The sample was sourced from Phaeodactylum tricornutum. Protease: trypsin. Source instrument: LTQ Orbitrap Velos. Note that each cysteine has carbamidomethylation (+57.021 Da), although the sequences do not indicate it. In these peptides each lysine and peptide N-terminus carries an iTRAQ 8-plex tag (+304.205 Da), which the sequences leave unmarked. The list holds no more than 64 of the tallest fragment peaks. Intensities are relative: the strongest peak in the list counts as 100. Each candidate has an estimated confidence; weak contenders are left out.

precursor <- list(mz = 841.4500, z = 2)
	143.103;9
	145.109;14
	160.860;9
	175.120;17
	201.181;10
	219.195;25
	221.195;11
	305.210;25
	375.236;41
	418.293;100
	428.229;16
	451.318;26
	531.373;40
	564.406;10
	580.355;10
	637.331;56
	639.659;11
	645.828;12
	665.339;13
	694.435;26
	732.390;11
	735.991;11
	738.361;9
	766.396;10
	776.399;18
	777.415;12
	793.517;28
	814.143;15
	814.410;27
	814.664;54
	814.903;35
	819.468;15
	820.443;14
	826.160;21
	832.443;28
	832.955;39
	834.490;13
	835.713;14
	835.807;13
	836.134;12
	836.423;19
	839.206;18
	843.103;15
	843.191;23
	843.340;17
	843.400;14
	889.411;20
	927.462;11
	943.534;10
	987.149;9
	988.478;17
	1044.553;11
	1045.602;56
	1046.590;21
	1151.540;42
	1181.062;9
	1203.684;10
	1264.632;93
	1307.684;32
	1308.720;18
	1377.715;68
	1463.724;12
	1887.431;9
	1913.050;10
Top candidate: LLYVHDFDVTR (confidence 90%)
Modified residues: only the fixed ones | Mass error: -17.1 ppm | Intensity explained: 46% | Protein: Uncharacterized protein (PTTT1_LOCUS54474, A0A8J9SI47) | Position in protein: 336-346 | Taxon: Phaeodactylum tricornutum | Residues the ladder does not order: H5-D6, F7-D8, V9-T10
Identified fragments:
	143.103;9 "unknown"
	145.109;14 "unknown"
	160.860;9 "unknown"
	175.120;17 "y1"
	201.181;10 "unknown"
	219.195;25 "unknown"
	221.195;11 "unknown"
	305.210;25 "cleaved tag"
	375.236;41 "y3"
	418.293;100 "b1"
	428.229;16 "unknown"
	451.318;26 "unknown"
	531.373;40 "b2"
	564.406;10 "unknown"
	580.355;10 "unknown"
	637.331;56 "y5"
	639.659;11 "unknown"
	645.828;12 "unknown"
	665.339;13 "unknown"
	694.435;26 "b3"
	732.390;11 "unknown"
	735.991;11 "unknown"
	738.361;9 "unknown"
	766.396;10 "unknown"
	776.399;18 "unknown"
	777.415;12 "unknown"
	793.517;28 "b4"
	814.143;15 "unknown"
	814.410;27 "unknown"
	814.664;54 "unknown"
	814.903;35 "unknown"
	819.468;15 "unknown"
	820.443;14 "unknown"
	826.160;21 "unknown"
	832.443;28 "parent-H2O++"
	832.955;39 "parent-NH3++"
	834.490;13 "unknown"
	835.713;14 "unknown"
	835.807;13 "unknown"
	836.134;12 "unknown"
	836.423;19 "unknown"
	839.206;18 "unknown"
	843.103;15 "unknown"
	843.191;23 "unknown"
	843.340;17 "unknown"
	843.400;14 "unknown"
	889.411;20 "y7"
	927.462;11 "unknown"
	943.534;10 "unknown"
	987.149;9 "unknown"
	988.478;17 "y8"
	1044.553;11 "unknown"
	1045.602;56 "b6"
	1046.590;21 "unknown"
	1151.540;42 "y9"
	1181.062;9 "unknown"
	1203.684;10 "unknown"
	1264.632;93 "y10"
	1307.684;32 "b8"
	1308.720;18 "unknown"
	1377.715;68 "unknown"
	1463.724;12 "unknown"
	1887.431;9 "unknown"
	1913.050;10 "unknown"